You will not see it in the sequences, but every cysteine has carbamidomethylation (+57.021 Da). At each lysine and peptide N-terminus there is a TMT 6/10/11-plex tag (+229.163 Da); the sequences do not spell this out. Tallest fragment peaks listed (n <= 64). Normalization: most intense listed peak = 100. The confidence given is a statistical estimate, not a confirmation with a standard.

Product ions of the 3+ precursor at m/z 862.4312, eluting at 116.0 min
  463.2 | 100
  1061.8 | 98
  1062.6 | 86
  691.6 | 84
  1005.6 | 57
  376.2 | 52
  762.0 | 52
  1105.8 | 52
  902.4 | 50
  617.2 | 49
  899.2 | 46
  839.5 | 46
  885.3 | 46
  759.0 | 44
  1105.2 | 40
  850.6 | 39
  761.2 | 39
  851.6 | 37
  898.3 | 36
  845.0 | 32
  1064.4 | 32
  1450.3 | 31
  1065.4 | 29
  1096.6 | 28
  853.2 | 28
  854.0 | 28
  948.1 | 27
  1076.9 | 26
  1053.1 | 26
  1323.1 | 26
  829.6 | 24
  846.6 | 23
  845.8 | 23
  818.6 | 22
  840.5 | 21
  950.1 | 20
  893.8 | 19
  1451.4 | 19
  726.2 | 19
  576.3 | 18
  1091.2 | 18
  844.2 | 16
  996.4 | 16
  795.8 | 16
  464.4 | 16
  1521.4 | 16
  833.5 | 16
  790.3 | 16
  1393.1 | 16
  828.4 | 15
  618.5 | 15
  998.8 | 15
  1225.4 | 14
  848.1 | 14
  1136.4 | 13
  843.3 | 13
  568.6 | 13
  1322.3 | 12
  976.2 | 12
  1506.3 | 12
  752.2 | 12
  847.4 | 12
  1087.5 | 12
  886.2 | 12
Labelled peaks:
376.2  y1
463.2  y2
464.4  y2 13C
576.3  y3
617.2  b4
726.2  b11^2
761.2  b12^2
790.3  y5
818.6  b13^2
828.4  b6
898.3  b14^2
948.1  b15^2
996.4  b16-H2O^2
1005.6  b16^2
1053.1  b17-H2O^2
1061.8  b17^2
1064.4  y7
1096.6  b18-H2O^2
1105.8  b18^2
Candidate sequences: {"TQSAPNFTDMQANCVDISK": "99%"}
Chemical formula: C103[13C]8H179N27[15N]2O37S2 | Explained intensity: 37% | Bonds covered: 10 of 18 | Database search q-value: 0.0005

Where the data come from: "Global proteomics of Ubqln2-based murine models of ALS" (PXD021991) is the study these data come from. The study covers Homo sapiens and Mus musculus. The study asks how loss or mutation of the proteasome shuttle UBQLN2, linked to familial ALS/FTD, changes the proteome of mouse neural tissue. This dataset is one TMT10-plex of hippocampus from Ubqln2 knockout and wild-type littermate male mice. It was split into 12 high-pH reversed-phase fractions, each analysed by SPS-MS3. The sample: material: hippocampus; tmt channels: Ubqln2 knockout and wild type littermates mixed; method: TMT10-plex SPS-MS3, Orbitrap Fusion; fraction: 4. Proteins were digested with trypsin. Peptides were fragmented with CID. Low-resolution MS/MS; allow 0.5 m/z on fragment masses.